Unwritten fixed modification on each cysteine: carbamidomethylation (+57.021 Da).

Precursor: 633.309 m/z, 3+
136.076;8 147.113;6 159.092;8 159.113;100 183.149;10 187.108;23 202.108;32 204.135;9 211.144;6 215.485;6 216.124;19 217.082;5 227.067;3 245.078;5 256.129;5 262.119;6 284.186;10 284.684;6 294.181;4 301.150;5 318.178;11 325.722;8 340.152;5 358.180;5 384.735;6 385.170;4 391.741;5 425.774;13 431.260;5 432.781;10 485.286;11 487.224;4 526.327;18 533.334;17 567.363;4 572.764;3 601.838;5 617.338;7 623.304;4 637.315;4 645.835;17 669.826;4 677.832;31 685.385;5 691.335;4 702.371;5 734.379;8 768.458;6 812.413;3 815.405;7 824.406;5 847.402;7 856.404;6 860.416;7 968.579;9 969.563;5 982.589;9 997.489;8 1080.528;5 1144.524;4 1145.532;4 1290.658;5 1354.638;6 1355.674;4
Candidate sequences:
- SVS[Formyl]ELPIM[Oxidation]HQDWLNGK: 0.60
Labelled peaks: {"y1": 147.11, "immonium W": 159.09, "a2": 159.11, "LP-CO internal": 183.15, "b2": 187.11, "y2": 204.14, "LP internal": 211.14, "S[Formyl]E-CO internal": 217.08, "S[Formyl]E-H2O internal": 227.07, "S[Formyl]E internal": 245.08, "y3-NH3": 301.15, "y3": 318.18, "y6-NH3 2+": 358.18, "y4": 431.26, "y9 2+": 572.76, "y5": 617.34, "b6-H2O": 623.30, "y11-CH4SO 2+": 645.84, "y11 2+": 677.83, "y12-CH4SO 2+": 702.37, "y12 2+": 734.38, "y14-CH4SO 2+": 824.41, "y14-H2O 2+": 847.40, "y14 2+": 856.40, "y7": 860.42, "y8": 997.49, "y9-CH4SO": 1080.53, "y9": 1144.52, "y9 isotope": 1145.53, "y11-CH4SO": 1290.66, "y11": 1354.64}

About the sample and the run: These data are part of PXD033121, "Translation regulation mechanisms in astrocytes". Taxonomy: Mus musculus. Cleaved with trypsin. Run on Q Exactive HF, fragmented with HCD.